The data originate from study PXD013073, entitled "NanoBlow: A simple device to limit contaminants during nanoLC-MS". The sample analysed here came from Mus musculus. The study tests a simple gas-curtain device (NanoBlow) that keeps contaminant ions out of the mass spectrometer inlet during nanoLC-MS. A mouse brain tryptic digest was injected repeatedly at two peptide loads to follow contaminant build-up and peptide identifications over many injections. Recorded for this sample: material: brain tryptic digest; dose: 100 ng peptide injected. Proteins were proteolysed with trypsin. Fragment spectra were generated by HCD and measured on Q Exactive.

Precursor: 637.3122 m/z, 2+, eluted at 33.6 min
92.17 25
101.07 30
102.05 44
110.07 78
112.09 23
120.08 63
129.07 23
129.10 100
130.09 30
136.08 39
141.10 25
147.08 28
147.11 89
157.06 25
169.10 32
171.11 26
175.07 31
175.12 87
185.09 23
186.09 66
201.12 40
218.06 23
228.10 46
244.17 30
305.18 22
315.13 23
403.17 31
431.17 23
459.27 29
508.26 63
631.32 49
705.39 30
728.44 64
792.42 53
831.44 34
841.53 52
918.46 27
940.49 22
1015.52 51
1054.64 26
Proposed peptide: SGNPSSLGDIGNR
Assignment confidence: very strong
Chemical formula: C50H84N18O21
Error: +3.1 ppm
Intensity explained: 22%
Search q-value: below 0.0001
Species: Mus musculus
Observed mass: 1272.610 Da
Residues whose order the peaks leave open: S1-N3, S6-L7, G8-D9, I10-N12
Annotation: 112.09 [immonium R-17]; 175.12 [y_1]; 459.27 [y_4]; 508.26 [y_10(2+)]; 631.32 [y_6]; 831.44 [y_8]; 918.46 [y_9]; 1015.52 [y_10]